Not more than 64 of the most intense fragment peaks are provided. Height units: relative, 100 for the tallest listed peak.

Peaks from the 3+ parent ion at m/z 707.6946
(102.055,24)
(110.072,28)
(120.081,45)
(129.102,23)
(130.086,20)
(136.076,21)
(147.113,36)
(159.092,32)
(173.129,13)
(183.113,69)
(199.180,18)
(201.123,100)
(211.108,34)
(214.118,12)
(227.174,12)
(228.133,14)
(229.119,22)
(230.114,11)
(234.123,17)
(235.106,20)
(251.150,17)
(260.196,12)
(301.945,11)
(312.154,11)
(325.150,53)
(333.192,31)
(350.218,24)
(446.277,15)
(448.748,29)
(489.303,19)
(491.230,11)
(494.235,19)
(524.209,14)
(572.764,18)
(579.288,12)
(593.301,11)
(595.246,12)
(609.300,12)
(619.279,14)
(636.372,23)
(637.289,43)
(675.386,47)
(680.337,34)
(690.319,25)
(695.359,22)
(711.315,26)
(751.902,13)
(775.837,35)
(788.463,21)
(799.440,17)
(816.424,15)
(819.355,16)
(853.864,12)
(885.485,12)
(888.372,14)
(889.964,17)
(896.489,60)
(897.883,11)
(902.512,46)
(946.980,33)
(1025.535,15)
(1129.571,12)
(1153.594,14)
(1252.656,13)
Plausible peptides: {"EVNFELHVQEPYFTQLK": "high"}
PTMs: none | Chemical formula: C99H145N23O29 | Calculated monoisotopic mass: 2120.0579 Da | Cleavages seen: 14 of 16 | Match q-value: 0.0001 | Precursor neutral mass: 2120.062 Da | Order taken from the database: E1-V2, T14-Q15
Assignments: a1 102.055, Imm-H 110.072, Imm-F 120.081, y1-H2O 129.102, y1-NH3 130.086, Imm-Y 136.076, y1 147.113, a2 201.123, b2-H2O 211.108, int VN 214.118, int VQ 228.133, b2 229.119, int TQ 230.114, int LH 251.150, y2 260.196, b3-H2O 325.150, int LHV 350.218, y7++ 448.748, y4 489.303, int HVQE 494.235, b5 619.279, y5 636.372, y11++ 695.359, y12++ 751.902, y6 799.440, y13++ 816.424, y14++ 889.964, y7 896.489, y15++ 946.980, y8 1025.535, y9 1153.594, y10 1252.656

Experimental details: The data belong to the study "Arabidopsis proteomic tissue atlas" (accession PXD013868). Sample organism: Arabidopsis thaliana. Sample details: strain: Columbia-0; genotype: wild type. Proteins were subjected to digestion with trypsin. Setup: Q Exactive HF, HCD.